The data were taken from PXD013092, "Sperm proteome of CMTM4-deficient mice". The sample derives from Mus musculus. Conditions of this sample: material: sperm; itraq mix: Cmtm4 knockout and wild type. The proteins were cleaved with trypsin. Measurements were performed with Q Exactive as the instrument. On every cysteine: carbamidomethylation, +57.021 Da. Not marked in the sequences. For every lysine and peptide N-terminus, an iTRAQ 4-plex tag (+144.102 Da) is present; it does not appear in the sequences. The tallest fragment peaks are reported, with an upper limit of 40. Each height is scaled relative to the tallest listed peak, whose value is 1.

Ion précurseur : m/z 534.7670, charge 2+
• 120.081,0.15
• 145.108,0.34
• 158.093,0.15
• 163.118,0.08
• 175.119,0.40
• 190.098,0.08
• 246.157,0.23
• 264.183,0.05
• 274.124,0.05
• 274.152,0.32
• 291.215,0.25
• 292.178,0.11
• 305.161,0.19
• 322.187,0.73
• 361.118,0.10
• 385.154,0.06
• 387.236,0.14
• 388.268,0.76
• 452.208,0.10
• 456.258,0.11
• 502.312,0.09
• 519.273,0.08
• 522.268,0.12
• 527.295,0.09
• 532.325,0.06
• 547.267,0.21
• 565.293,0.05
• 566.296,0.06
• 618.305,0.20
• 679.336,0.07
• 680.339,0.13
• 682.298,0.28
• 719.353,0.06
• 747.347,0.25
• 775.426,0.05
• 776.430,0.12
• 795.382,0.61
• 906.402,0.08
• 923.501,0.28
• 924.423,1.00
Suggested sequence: ELCAEFR - 99%
Theoretical neutral mass: 1067.5192 Da
Explained intensity: 55%
Backbone bonds with an ion: 6 of 6
Protein match: RIB43A-like with coiled-coils protein 1 (Ribc1, Q9D0B8)
Organism: Mus musculus
Precursor neutral mass: 1067.519 Da
Assignments: y1 +R 175.119, y2 +F 322.187, y4 +AE 522.268, y5 +C 682.298, y6 +L 795.382, b1 +E 274.152, b2 +L 387.236, b3 +C 547.267, b4 +A 618.305, b5 +E 747.347, y1-NH3 158.093, y2-NH3 305.161, a1 246.157, a3 519.273, a5 719.353, int LC 274.124, int CAE 361.118, imm. F 120.081, tag ion 145.108